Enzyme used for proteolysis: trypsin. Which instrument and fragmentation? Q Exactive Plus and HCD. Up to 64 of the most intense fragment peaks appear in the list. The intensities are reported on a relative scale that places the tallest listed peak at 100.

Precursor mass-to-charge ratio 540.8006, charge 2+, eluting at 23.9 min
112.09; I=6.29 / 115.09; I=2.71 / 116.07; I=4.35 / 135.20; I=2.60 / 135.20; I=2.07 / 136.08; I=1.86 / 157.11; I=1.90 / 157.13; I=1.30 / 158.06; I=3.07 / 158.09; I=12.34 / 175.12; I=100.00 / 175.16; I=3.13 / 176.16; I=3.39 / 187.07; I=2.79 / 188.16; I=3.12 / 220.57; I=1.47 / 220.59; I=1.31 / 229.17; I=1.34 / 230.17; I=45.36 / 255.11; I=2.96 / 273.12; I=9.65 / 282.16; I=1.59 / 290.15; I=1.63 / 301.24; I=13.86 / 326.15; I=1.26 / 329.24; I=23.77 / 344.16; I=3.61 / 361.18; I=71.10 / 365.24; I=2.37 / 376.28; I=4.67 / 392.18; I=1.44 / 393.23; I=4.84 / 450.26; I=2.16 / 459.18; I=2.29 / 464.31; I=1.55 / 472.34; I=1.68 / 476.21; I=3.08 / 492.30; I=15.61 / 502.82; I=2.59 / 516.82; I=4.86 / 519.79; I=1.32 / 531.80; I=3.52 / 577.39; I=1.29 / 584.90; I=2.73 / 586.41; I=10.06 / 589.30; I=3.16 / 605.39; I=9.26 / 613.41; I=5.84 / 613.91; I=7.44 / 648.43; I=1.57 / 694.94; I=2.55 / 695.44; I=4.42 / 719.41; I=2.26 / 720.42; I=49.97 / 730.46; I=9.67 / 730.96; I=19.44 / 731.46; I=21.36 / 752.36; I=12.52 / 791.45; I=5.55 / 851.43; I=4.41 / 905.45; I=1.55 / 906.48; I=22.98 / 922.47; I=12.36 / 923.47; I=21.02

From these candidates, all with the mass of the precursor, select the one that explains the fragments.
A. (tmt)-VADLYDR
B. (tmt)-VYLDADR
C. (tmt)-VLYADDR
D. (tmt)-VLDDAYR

Final answer: B, (tmt)-VYLDADR.

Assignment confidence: confident
Ions assigned: y1 175.12 | y3 361.18 | b4 720.42 | whole tag 230.17 | b1 329.24 | b6 906.48 | b2 492.30 | a1 301.24 | y6 752.36 | y1-NH3 158.09 | y2-NH3 273.12 | b3 605.39 | Imm-R-NH3 112.09 | b5 791.45 | y3-NH3 344.16 | precursor-H2O^2 531.80 | y5 589.30 | y4 476.21 | int(DA) 187.07 | y4-NH3 459.18 | y1-H2O 157.11 | Imm-Y 136.08 | y2 290.15 | a2 464.31 | int(YLD) 392.18 | a3 577.39